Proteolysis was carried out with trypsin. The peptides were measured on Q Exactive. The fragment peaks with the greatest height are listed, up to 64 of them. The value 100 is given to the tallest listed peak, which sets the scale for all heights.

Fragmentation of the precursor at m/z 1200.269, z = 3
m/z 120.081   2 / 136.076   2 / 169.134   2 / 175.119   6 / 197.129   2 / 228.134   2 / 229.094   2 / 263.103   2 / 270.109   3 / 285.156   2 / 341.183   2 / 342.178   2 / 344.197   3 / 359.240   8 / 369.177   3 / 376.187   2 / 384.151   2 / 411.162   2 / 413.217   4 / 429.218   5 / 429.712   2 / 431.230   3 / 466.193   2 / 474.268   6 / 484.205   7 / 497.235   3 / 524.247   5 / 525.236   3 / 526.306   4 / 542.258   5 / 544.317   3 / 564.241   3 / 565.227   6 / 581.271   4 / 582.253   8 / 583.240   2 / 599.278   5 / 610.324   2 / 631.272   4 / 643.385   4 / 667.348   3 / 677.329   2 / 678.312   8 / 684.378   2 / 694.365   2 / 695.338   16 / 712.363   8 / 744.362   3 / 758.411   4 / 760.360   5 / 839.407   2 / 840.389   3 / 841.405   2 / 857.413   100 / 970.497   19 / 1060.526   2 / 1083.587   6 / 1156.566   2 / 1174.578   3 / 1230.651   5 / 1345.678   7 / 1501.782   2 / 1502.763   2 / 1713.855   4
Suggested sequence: EANNLGIPVFSIVDTNSNPDGVDFIIPGNDDAIR
Probability: 90%
Close rivals: none
PTMs: none
Chemical formula: C157H244N42O55
Calculated monoisotopic mass: 3597.7587 Da
Matched intensity: 80%
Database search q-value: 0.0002
Neutral mass: 3597.785 Da
Ion assignments: 175.119 is y1, 359.240 is y3, 474.268 is y4, 760.360 is y7, 857.413 is y8, 970.497 is y9, 1083.587 is y10, 1230.651 is y11, 1345.678 is y12, 1713.855 is y16, 542.258 is b5, 599.278 is b6, 712.363 is b7, 839.407 is y8-H2O, 840.389 is y8-NH3, 411.162 is b4-H2O, 524.247 is b5-H2O, 525.236 is b5-NH3, 581.271 is b6-H2O, 582.253 is b6-NH3, 695.338 is b7-NH3, 169.134 is internal PV-CO, 197.129 is internal PV, 228.134 is internal NL, 229.094 is internal NN, 263.103 is internal DF, 270.109 is internal PDG, 285.156 is internal NLG, 342.178 is internal NNL, 344.197 is internal PVF, 369.177 is internal PDGV, 376.187 is internal DFI, 384.151 is internal NPDG, 413.217 is internal ANNL, 431.230 is internal PVFS, 484.205 is internal PDGVD, 544.317 is internal PVFSI, 631.272 is internal PDGVDF, 643.385 is internal PVFSIV, 120.081 is immonium F